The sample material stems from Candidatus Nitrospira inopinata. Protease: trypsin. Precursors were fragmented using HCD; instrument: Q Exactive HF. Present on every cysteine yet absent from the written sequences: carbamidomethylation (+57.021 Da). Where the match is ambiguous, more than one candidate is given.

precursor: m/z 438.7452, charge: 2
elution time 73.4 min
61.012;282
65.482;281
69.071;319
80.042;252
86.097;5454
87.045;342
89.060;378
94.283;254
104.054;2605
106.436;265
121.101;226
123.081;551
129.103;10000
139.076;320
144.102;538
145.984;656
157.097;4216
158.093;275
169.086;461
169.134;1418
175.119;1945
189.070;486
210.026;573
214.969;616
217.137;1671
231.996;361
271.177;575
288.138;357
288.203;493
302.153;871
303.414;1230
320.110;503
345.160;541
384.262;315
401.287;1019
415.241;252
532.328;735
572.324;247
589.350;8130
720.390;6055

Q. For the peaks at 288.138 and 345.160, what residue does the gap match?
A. Spacing 57.022 -> glycine (G), residue mass 57.021.

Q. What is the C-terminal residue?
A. R (arginine).

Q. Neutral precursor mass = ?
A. 875.476 Da, i.e. (m/z − 1.00728) × 2.

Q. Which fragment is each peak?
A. 175.119 -> y1 | 288.203 -> y2 | 401.287 -> y3 | 532.328 -> y4 | 589.350 -> y5 | 720.390 -> y6 | 157.097 -> b1 | 288.138 -> b2 | 345.160 -> b3 | 158.093 -> y1-NH3 | 271.177 -> y2-NH3 | 384.262 -> y3-NH3 | 572.324 -> y5-NH3 | 129.103 -> a1 | 189.070 -> internal MG | 302.153 -> internal GML | 320.110 -> internal MGM | 415.241 -> internal GMLL | 86.097 -> L/I immonium | 104.054 -> M immonium

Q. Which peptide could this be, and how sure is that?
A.
  [+43.0058]-IMGMLLR, high, 90%

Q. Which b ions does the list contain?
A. b1, b2 and b3.

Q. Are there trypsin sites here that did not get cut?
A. Count: 0.

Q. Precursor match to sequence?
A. A theoretical m/z of 438.7433 puts the error at +4.3 ppm.

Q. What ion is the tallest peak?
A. Identity of m/z 129.103: a1 - the first residue (I), charge 1+, minus CO.